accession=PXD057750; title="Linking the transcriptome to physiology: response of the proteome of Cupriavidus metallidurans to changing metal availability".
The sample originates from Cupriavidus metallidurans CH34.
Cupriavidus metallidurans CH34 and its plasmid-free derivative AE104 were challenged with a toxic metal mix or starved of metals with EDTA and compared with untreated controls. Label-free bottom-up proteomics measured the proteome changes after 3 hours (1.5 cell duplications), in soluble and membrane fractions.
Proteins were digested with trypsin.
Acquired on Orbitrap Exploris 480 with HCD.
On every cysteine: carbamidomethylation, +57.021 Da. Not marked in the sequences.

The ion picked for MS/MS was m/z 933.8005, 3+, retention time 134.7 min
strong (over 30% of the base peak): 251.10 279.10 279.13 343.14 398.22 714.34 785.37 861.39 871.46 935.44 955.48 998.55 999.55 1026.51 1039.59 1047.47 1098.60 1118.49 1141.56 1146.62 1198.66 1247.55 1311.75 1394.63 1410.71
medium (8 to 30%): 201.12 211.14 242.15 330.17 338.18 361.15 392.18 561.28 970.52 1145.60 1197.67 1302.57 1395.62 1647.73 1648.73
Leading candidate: FLHLSGISLAISTSACDAGLAAMEHAR - 90%
Modifications: only the fixed ones
Calculated monoisotopic mass: 2798.3844 Da
Mass error: -1.7 ppm
Share of listed intensity explained: 22%
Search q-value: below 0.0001
Protein: 2-Keto-3-deoxygluconate kinase (kdgK, Q1LDZ5)
Location: 125-151
Residues whose order the peaks leave open: F1-H3, L4-A10, S12-C16, G19-L20, A22-R27
Peak labels:
b10 1039.59
y7 785.37
y9 955.48
b3 398.22
y11 1141.56
y6 714.34
y10 1026.51
y16 isotope 1648.73
y16 1647.73
Apparently also in the isolation window: ICSIFEAWGGADWEAR, 2+, precursor 934.43. Ions: b3 361.15, y4 561.28, y8 861.39, y9 1047.47, y11 1247.55